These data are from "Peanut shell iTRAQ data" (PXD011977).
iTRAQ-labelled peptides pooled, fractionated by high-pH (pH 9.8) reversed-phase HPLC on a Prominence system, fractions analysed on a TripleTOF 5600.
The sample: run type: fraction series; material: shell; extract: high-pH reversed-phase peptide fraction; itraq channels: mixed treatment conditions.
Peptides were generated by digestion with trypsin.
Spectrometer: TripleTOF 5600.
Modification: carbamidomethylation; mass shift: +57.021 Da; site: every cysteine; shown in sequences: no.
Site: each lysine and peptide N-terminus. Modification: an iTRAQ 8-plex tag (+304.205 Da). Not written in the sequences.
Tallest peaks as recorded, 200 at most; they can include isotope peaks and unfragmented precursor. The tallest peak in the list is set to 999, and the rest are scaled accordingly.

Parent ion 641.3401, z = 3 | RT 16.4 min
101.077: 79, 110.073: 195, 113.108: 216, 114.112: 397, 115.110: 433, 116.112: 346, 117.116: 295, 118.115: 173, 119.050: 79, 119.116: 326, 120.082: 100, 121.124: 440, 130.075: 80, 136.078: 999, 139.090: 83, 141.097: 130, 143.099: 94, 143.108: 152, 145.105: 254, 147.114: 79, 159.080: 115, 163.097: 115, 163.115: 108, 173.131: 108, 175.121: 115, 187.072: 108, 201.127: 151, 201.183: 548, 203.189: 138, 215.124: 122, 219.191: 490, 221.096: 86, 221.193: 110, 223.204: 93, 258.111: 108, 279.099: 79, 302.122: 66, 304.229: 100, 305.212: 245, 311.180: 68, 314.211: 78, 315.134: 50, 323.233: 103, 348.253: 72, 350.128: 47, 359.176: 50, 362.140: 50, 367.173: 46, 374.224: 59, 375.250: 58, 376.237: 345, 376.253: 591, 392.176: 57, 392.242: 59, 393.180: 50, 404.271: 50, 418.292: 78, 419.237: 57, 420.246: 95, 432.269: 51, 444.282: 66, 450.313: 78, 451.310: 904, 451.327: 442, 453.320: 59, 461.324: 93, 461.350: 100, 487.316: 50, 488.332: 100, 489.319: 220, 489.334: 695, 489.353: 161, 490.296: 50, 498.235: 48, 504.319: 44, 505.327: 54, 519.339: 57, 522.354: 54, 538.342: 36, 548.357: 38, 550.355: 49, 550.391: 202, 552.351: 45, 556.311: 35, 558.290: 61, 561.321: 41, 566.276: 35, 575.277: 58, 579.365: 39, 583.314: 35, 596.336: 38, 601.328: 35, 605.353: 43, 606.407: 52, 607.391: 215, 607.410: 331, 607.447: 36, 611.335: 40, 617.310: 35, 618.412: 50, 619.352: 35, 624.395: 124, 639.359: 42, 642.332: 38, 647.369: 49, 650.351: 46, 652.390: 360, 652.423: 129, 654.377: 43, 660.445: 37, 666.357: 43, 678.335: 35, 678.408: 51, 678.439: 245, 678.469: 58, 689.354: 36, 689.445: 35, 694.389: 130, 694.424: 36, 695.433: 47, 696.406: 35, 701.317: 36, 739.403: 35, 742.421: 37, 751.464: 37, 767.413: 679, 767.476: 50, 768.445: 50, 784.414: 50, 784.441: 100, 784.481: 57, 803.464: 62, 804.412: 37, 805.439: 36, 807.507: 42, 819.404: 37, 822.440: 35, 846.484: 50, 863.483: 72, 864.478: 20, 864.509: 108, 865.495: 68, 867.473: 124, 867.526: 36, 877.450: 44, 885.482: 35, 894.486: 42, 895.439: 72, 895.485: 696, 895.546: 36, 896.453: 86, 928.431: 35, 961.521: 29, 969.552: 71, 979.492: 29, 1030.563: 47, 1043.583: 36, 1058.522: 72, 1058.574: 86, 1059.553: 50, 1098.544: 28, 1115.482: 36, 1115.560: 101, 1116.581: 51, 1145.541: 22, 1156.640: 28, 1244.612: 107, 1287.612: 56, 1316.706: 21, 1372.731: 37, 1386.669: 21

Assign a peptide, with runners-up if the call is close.
ALYDQYGEAGVK
Probability: 99%

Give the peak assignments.
imm. Y (136.078) | y1 (451.310) | b5 (895.485) | b2 (489.334) | b4 (767.413) | b1 (376.253) | tag reporter (115.110) | tag reporter (114.112) | b3 (652.390) | tag reporter (116.112) | y3 (607.410) | tag reporter (119.116) | tag reporter (117.116) | intact tag (305.212) | y4 (678.439) | tag reporter (113.108) | y2 (550.391) | tag reporter (118.115) | a3 (624.395) | y6 (864.509) | internal-GEA (258.111) | internal-GE (187.072) | b8 (1244.612) | b7 (1115.560) | internal-YD (279.099) | a1 (348.253) | y6-H2O (846.484) | precursor(2+) (961.521) | b7-NH3 (1098.544)

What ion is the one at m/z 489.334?
At m/z 489.334: b2, corresponding to the first 2 residues (AL), charge 1+.

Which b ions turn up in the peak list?
b1, b2, b3, b4, b5, b7 and b8.

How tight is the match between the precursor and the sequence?
The m/z calculates to 641.3542, so the error is -21.9 ppm.

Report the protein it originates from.
Chaperone protein DnaJ (Ahy_A07g037400, A0A445CIN8), residues 132 to 143.